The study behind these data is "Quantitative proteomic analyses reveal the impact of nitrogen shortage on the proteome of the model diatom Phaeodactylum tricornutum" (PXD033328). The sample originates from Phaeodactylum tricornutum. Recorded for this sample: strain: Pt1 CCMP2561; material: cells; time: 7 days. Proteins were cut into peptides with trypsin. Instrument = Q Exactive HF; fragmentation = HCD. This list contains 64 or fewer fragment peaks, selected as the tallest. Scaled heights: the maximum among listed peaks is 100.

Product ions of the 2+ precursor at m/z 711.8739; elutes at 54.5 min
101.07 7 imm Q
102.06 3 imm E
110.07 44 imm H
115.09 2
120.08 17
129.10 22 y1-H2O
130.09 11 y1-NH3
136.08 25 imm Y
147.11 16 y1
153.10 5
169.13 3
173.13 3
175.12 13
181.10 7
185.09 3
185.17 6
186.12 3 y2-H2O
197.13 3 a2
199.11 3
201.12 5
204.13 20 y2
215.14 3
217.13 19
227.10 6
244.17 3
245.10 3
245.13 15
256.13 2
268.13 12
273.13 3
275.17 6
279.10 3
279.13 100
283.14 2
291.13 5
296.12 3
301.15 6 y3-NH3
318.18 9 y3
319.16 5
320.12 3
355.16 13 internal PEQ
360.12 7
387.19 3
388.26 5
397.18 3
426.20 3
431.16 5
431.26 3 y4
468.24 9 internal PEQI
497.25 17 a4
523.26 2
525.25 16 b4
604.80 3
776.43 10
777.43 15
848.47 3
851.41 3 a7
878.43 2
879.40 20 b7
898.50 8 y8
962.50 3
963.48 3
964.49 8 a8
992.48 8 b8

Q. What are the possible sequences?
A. (pyro)-QLYHPEQIINGK, probability 99%

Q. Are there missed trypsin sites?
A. None.

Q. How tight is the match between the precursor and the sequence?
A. With a calculated m/z of 711.8724, the error comes to +2.1 ppm.